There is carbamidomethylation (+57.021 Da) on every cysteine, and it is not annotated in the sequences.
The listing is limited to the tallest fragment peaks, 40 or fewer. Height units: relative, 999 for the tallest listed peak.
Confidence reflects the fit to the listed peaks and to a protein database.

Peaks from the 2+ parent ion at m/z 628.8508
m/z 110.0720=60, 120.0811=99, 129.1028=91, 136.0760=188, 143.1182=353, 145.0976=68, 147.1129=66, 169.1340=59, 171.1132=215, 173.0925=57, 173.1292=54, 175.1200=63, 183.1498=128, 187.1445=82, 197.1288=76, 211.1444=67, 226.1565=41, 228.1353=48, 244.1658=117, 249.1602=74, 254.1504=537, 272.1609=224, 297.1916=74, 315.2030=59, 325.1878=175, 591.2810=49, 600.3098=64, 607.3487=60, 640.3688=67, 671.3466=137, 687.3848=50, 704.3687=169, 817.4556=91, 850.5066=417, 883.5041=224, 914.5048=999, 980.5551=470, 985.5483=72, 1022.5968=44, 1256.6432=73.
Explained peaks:
| m/z | ion |
|---|---|
| 129.1028 | y1-H2O |
| 143.1182 | a2 |
| 145.0976 | int(TA-CO) |
| 147.1129 | y1 |
| 171.1132 | b2 |
| 173.0925 | int(TA) |
| 183.1498 | int(PI-CO) |
| 211.1444 | int(PI) |
| 226.1565 | y2-H2O |
| 244.1658 | y2 |
| 254.1504 | b3-H2O |
| 272.1609 | b3 |
| 297.1916 | y3-H2O |
| 315.2030 | y3 |
| 325.1878 | b4-H2O |
| 591.2810 | y5 |
| 600.3098 | int(PILM[Oxidation]E) |
| 640.3688 | y6-CH4SO |
| 671.3466 | int(PILM[Oxidation]EA) |
| 704.3687 | y6 |
| 817.4556 | y7 |
| 850.5066 | y8-CH4SO |
| 914.5048 | y8 |
| 985.5483 | y9 |
| 1022.5968 | y10-CH4SO |
Likeliest peptide: GITAPILM[Oxidation]EAPK (high, 99%)
Modified residues: oxidation on M8 | Calculated mass: 1255.6846 Da | Precursor error: +1.9 ppm | Protein match: Uncharacterized protein (SMACR_03474, A0A8S8ZXQ1) | Precursor neutral mass: 1255.687 Da

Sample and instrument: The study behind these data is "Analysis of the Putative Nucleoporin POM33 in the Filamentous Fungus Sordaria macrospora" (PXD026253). Species sampled: Sordaria macrospora. The sample: material: mycelium; medium: biomalt maize medium (BMM), liquid; time: 3 days growth; extract: anti-TagRFP-T pulldown, in-gel tryptic digest. Proteins were cut into peptides with trypsin. The instrument used was Q Exactive HF. The peak lists were processed by MaxQuant, which moves fragments of known charge to their 1+ m/z.